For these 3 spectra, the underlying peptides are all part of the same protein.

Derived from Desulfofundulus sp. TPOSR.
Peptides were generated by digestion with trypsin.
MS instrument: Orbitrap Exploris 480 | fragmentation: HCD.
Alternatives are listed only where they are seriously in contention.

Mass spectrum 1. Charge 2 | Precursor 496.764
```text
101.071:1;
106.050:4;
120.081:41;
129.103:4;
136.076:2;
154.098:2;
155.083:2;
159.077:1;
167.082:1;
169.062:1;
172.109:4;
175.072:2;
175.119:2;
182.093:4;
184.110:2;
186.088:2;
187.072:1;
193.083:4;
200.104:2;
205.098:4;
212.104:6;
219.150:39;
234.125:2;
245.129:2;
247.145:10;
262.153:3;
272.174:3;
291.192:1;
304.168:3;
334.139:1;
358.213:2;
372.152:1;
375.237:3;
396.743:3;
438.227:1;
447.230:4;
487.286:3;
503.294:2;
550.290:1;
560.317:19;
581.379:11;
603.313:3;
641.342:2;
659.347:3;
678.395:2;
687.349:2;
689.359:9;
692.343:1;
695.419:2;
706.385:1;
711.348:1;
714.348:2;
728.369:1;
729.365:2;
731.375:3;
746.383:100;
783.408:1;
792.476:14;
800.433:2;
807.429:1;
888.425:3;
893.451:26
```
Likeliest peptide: VFGEGQIRS
Est. probability: 0.99
Peak assignments: immonium Q 101.07, y1+ 106.05, immonium F 120.08, int GE-CO 159.08, int GE-H2O 169.06, int GQ 186.09, int GE 187.07, int FG 205.10, a2+ 219.15, y2-NH3+ 245.13, b2+ 247.15, y2+ 262.15, b3+ 304.17, int FGE 334.14, y3-NH3+ 358.21, int GEGQ 372.15, y3+ 375.24, y8-H2O++ 438.23, y8++ 447.23, y4+ 503.29, y5+ 560.32, y6+ 689.36, b7-NH3+ 714.35, y7-H2O+ 728.37, b7+ 731.38, y7+ 746.38, y8+ 893.45

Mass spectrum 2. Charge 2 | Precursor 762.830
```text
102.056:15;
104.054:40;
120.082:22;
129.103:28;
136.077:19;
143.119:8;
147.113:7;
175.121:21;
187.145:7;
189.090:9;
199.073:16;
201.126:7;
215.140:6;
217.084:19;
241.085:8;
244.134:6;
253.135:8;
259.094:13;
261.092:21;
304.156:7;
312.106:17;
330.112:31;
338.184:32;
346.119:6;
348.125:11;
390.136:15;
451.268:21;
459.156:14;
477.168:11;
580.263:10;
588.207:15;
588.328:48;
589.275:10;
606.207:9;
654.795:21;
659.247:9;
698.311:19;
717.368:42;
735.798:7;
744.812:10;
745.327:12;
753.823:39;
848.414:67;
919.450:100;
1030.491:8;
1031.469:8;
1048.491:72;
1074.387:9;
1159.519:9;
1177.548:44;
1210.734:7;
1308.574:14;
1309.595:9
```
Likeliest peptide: ESMEEAMEHIYR
Est. probability: 0.99
Peak assignments: a1+ 102.06, immonium M 104.05, immonium Y 136.08, y1+ 175.12, a2+ 189.09, b2-H2O+ 199.07, b2+ 217.08, int EE-H2O 241.09, int EE 259.09, int ME 261.09, b3-H2O+ 330.11, y2+ 338.18, b3+ 348.13, int MEE 390.14, y3+ 451.27, b4-H2O+ 459.16, b4+ 477.17, y9-H2O++ 580.26, b5-H2O+ 588.21, y4+ 588.33, y9++ 589.28, b5+ 606.21, y10++ 654.80, b6-H2O+ 659.25, y11++ 698.31, y5+ 717.37, p-H2O++ 753.82, y6+ 848.41, y7+ 919.45, y8-H2O+ 1030.49, y8-NH3+ 1031.47, y8+ 1048.49, b9+ 1074.39, y9-H2O+ 1159.52, y9+ 1177.55, y10+ 1308.57

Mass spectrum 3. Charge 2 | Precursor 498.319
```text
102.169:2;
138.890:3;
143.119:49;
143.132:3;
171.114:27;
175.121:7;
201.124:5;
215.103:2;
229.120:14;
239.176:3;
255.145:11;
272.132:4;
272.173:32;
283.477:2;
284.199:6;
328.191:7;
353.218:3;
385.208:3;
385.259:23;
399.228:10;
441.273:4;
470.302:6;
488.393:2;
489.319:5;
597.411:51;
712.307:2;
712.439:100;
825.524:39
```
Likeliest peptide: GLLDVLIPR
Est. probability: 0.99
Peak assignments: a2+ 143.12, b2+ 171.11, y1+ 175.12, int LD-CO 201.12, int DV 215.10, int LD 229.12, y2-NH3+ 255.15, y2+ 272.17, b3+ 284.20, int LDV 328.19, y3+ 385.26, b4+ 399.23, int LLDV 441.27, p-H2O++ 489.32, y5+ 597.41, y6+ 712.44, y7+ 825.52

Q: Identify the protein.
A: Gamma-glutamyl phosphate reductase (proA, A0A1M6FHS5, Desulfofundulus thermosubterraneus).

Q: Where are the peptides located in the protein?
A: GLLDVLIPR (199-207), ESMEEAMEHIYR (327-338), VFGEGQIRS (412-420).

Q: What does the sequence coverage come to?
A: 7%, that is 30 of 420 residues.